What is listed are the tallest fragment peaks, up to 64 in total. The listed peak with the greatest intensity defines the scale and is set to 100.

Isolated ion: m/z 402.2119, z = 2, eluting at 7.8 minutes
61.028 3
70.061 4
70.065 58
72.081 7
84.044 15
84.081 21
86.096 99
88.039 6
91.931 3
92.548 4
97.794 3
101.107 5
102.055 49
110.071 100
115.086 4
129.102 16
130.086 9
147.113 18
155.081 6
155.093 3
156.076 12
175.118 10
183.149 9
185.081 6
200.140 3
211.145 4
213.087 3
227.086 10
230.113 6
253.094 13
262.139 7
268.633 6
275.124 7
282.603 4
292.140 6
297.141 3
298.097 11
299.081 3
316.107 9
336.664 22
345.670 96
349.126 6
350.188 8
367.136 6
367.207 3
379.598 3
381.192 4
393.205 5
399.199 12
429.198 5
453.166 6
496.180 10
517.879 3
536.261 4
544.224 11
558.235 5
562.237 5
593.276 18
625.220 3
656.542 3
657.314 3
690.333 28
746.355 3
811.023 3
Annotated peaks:
ion	m/z
imm(P)	70.065
imm(K-NH3)	84.081
imm(L/I)	86.096
imm(D)	88.039
imm(K)	101.107
imm(H)	110.071
y1-H2O+	129.102
y1-NH3+	130.086
y1+	147.113
internal PG	155.081
a2+	183.149
b2+	211.145
internal HD	253.094
y2+	262.139
y4++	268.633
internal HH	275.124
internal PGH	292.140
y5++	297.141
y6-H2O++	336.664
y6++	345.670
y3-H2O+	381.192
precursor-H2O++	393.205
y3+	399.199
internal PGHH	429.198
y4+	536.261
internal PGHHD	544.224
y5+	593.276
b6+	657.314
y6+	690.333
Candidates:
#1 LPGHHDK (confidence 99%)
Mods: none
Calculated mass: 802.4086 Da
Error: +0.8 ppm
Matched intensity: 72%
Backbone bonds with an ion: 6 of 6
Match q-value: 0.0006

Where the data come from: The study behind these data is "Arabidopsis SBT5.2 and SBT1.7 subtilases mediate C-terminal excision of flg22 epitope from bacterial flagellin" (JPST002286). Sample details: organism: Arabidopsis thaliana; strain: Columbia; material: leaf apoplastic fluid; genotype: wild type; extract: Lys-C/trypsin digest. The proteins were cleaved with trypsin. Run on Q Exactive, fragmented with HCD.